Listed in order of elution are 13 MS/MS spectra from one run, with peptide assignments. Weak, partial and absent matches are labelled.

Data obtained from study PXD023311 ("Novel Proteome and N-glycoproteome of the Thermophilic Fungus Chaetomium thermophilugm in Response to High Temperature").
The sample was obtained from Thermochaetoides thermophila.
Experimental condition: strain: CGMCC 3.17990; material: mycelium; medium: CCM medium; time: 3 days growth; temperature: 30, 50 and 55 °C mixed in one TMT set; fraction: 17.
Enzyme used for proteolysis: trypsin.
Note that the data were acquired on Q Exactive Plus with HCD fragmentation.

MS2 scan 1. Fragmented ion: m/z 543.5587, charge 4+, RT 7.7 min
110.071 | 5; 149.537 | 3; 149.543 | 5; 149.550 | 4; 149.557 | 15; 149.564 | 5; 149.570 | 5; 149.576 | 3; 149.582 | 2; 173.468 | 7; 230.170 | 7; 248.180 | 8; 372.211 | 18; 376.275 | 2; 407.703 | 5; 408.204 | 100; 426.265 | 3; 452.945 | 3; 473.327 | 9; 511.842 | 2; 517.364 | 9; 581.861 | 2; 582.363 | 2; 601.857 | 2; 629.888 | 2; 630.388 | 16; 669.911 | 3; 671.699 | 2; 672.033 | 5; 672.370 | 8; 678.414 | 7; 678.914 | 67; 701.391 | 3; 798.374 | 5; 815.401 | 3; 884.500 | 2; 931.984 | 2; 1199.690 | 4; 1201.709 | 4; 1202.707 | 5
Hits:
- (+229.16)-GRPC(+57.02)DPPASSSK(+229.16)PK(+229.16), very likely
Chemical formula: C85[13C]12H162N23[15N]3O27S | Protein's organism: Chaetomium thermophilum
Matched peaks: 376.28: y1; 473.33: y2; 581.86: y7++; 630.39: y8++; 678.91: y9++; 452.95: y9+++; 815.40: b5; 408.20: b5++; 669.91: y9-H2O++; 426.27: b2-NH3; 798.37: b5-NH3; 230.17: whole tag; 582.36: y7++ isotope

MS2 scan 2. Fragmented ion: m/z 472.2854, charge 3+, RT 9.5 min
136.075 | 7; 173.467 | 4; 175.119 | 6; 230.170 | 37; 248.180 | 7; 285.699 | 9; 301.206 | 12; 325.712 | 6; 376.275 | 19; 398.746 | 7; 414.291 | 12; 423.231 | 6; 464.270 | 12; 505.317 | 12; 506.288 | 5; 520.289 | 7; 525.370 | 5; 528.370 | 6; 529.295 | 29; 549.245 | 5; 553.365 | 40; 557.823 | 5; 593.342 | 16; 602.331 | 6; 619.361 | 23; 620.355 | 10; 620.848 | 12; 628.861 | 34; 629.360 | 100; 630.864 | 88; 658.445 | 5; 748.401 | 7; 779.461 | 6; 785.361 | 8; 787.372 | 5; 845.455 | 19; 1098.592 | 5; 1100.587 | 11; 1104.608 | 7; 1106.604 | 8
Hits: unidentified

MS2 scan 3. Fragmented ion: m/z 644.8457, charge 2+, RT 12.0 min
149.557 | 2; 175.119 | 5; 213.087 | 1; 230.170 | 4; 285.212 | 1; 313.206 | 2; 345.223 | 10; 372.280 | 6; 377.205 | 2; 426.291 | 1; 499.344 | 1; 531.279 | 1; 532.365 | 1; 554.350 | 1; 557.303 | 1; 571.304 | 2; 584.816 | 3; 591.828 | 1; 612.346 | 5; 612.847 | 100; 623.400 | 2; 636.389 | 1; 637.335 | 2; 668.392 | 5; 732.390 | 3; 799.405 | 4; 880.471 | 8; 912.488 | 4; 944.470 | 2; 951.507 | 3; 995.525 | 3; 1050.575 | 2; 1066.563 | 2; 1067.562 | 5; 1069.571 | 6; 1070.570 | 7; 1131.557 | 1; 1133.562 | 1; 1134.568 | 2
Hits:
- (+229.16)-M(+15.99)IGANPDAVR, very likely
Chemical formula: C51[13C]4H94N15[15N]O17S | Protein's organism: Chaetomium thermophilum
Matched peaks: 175.12: y1; 345.22: y3; 557.30: y5; 799.41: y8; 912.49: y9; 377.21: b1; 732.39: b5; 944.47: b7; 426.29: b2-CH4SO; 554.35: b4-CH4SO; 668.39: b5-CH4SO; 880.47: b7-CH4SO; 951.51: b8-CH4SO; 1050.58: b9-CH4SO; 612.85: precursor-CH4SO++; 230.17: whole tag

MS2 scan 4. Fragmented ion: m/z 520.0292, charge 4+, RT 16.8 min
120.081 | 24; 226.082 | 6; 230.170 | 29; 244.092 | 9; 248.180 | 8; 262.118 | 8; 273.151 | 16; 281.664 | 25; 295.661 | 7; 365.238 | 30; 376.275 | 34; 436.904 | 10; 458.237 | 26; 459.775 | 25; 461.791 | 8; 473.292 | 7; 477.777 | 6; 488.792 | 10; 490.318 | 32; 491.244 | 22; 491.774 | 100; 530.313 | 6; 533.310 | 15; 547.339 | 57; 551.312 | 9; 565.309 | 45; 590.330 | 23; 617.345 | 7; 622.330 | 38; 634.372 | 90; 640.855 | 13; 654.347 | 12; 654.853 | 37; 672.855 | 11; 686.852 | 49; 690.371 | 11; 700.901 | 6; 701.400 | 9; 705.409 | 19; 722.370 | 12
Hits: unidentified

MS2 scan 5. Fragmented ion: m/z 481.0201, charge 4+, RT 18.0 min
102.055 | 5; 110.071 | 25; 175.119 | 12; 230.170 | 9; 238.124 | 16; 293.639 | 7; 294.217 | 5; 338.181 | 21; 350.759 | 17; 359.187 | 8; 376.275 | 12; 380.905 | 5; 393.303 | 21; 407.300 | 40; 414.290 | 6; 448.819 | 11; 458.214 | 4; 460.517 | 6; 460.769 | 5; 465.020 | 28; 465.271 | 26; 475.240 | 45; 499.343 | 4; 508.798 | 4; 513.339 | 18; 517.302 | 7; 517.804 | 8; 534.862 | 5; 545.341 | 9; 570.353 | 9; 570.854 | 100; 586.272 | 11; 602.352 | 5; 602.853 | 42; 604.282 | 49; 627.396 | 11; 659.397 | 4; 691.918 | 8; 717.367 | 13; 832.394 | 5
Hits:
- (+229.16)-K(+229.16)LIM(+15.99)EDIEHYR, near certain
Chemical formula: C80[13C]8H143N19[15N]2O24S | Protein's organism: Chaetomium thermophilum
Matched peaks: 175.12: y1; 338.18: y2; 475.24: y3; 238.12: y3++; 604.28: y4; 717.37: y5; 359.19: y5++; 832.39: y6; 294.22: b1++; 350.76: b2++; 407.30: b3++; 545.34: b5++; 602.85: b6++; 659.40: b7++; 458.21: y3-NH3; 586.27: y4-H2O; 293.64: y4-H2O++; 465.02: precursor-CH4SO++++; 102.06: E immonium; 110.07: H immonium; 230.17: whole tag; 465.27: precursor-CH4SO++++ isotope

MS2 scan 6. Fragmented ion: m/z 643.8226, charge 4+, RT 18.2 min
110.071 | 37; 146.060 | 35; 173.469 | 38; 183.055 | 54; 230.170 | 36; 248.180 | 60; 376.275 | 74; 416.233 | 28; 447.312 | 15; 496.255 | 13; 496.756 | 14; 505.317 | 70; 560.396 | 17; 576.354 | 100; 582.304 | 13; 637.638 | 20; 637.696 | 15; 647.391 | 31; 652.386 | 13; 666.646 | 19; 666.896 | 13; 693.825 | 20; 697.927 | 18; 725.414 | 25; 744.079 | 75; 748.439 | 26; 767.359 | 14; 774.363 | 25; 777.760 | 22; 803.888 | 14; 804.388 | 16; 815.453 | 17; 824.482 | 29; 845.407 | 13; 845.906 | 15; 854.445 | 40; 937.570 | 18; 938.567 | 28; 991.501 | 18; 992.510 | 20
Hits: unknown
Seems to contain ions of: (+229.16)-APQAAGVIHSDFEK(+229.16) (3+, m/z 643.36): 376.28: y1; 505.32: y2; 652.39: y3; 725.41: b6; 824.48: b7; 854.45: y5; 937.57: b8; 991.50: y6

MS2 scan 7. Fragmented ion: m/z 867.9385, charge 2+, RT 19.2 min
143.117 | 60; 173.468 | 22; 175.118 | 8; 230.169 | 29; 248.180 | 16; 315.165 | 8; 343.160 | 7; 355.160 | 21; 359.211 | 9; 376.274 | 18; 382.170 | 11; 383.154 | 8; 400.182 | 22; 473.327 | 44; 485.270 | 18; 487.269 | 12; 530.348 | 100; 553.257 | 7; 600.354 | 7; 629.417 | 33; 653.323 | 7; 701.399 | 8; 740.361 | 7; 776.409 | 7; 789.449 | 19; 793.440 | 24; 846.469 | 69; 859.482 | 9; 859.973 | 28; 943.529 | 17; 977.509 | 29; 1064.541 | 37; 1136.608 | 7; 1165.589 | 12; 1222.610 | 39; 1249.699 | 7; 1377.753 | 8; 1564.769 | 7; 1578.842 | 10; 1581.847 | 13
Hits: unknown

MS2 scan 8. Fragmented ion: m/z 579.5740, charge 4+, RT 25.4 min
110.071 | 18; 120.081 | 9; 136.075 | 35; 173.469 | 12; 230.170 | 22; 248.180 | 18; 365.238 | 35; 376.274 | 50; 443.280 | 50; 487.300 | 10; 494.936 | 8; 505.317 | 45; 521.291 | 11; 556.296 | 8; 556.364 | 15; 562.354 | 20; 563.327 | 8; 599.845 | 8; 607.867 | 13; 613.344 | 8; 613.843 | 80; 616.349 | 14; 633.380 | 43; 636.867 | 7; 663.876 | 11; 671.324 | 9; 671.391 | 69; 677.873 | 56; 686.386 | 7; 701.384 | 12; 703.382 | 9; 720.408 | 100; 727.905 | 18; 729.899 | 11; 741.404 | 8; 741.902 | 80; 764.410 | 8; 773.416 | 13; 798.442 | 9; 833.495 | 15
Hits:
- (+229.16)-GRPEFVPLFEGSHAWK(+229.16), likely
Matched peaks: 376.27: y1; 562.35: y2; 563.33: b8++; 636.87: b9++; 701.38: b10++; 729.90: b11++; 773.42: b12++; 741.40: y11-H2O++; 741.90: y11-NH3++; 798.44: b5-H2O; 764.41: b12-H2O++; 110.07: H immonium; 120.08: F immonium; 230.17: whole tag

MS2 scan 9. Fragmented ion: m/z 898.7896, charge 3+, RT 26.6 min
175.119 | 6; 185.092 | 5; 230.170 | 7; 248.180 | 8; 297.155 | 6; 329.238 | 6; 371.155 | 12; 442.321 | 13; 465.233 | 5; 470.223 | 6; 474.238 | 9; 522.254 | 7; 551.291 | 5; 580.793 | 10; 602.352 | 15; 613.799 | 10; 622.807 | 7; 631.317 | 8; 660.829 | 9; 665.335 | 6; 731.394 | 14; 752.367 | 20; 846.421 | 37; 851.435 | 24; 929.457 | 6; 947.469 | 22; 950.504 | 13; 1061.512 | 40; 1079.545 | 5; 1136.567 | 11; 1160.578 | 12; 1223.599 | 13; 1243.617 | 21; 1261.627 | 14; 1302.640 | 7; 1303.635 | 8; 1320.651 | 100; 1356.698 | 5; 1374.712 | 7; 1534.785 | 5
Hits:
- (+229.16)-VLC(+57.02)EDTNVTLPSGEVVSNGTAFR, near certain
Chemical formula: C112[13C]4H189N30[15N]O40S | Protein's organism: Chaetomium thermophilum
Matched peaks: 175.12: y1; 551.29: y5; 665.34: y6; 752.37: y7; 851.44: y8; 950.50: y9; 1079.55: y10; 1136.57: y11; 1223.60: y12; 1320.65: y13; 660.83: y13++; 1534.79: y15; 329.24: b1; 442.32: b2; 602.35: b3; 731.39: b4; 846.42: b5; 947.47: b6; 1061.51: b7; 1160.58: b8; 1261.63: b9; 1374.71: b10; 1302.64: y13-H2O; 1303.64: y13-NH3; 929.46: b6-H2O; 1243.62: b9-H2O; 1356.70: b10-H2O; 185.09: internal-PS; 371.16: internal-PSGE; 470.22: internal-PSGEV; 230.17: whole tag

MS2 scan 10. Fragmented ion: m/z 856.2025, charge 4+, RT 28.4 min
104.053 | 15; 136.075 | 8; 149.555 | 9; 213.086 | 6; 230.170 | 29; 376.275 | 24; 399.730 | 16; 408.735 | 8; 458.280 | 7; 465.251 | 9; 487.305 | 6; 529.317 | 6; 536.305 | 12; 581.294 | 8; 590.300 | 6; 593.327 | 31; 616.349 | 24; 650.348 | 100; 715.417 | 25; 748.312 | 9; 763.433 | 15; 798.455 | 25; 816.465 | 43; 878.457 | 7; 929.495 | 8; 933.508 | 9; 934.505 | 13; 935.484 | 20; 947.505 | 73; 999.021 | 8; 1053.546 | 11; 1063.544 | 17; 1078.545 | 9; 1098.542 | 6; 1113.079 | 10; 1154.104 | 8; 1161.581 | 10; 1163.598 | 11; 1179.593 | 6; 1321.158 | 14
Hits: no confident match

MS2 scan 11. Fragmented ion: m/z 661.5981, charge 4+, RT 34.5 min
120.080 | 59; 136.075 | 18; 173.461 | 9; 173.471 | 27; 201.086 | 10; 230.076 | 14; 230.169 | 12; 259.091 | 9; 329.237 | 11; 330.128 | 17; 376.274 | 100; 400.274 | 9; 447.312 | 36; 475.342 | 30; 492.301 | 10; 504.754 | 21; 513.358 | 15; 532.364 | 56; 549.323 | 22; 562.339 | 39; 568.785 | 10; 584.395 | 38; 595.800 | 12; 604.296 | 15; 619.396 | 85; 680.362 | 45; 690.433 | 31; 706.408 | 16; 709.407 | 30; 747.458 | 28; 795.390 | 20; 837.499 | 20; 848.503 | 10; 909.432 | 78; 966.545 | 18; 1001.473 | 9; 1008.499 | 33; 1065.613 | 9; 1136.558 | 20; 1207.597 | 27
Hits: none found

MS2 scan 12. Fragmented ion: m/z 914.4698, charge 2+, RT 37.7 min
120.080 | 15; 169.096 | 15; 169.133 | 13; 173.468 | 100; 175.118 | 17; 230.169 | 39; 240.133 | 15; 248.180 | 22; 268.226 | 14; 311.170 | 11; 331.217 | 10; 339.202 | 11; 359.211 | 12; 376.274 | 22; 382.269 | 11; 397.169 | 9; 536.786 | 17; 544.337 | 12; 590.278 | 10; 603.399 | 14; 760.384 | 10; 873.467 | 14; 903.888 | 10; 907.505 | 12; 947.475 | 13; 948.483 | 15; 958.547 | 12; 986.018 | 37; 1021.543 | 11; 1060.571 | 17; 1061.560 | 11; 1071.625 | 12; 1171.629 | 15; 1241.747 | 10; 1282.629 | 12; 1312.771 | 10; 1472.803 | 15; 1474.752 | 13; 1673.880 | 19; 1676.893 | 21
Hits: no peptide assigned

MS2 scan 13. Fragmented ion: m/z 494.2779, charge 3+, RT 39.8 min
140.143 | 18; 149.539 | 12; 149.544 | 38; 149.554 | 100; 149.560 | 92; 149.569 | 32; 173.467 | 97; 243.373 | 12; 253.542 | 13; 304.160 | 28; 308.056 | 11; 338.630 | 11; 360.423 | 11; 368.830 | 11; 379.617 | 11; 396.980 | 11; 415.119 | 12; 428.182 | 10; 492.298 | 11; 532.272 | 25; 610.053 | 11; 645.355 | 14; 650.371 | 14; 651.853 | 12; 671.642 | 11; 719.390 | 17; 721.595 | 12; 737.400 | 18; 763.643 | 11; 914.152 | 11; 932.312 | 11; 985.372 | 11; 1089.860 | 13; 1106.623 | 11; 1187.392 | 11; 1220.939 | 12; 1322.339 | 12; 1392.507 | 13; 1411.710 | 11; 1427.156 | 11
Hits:
- (+229.16)-YVSASVILDER, near certain
Chemical formula: C63[13C]4H110N15[15N]O21 | Protein's organism: Chaetomium thermophilum
Matched peaks: 304.16: y2; 532.27: y4; 645.36: y5; 492.30: b2; 650.37: b4; 737.40: b5; 719.39: b5-H2O